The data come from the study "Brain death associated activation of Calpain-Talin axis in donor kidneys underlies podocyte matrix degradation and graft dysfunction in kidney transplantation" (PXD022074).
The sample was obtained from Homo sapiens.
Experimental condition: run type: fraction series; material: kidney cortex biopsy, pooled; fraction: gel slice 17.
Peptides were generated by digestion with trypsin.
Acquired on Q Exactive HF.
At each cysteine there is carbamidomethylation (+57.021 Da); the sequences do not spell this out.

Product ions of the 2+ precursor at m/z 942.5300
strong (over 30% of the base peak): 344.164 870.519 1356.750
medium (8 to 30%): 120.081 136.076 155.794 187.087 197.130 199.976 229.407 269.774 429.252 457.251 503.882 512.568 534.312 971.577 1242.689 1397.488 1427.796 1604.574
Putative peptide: (+26)-LGM(ox)IAGGTGITPMLQLIR
Certainty: 40%
Lower-ranked matches: other [60%]
Peak identities: [(197.130, "b2"), (344.164, "b3"), (429.252, "a4"), (457.251, "b4"), (534.312, "y9-NH3^2+"), (870.519, "y7"), (971.577, "y8"), (1356.750, "y13"), (1427.796, "y14")]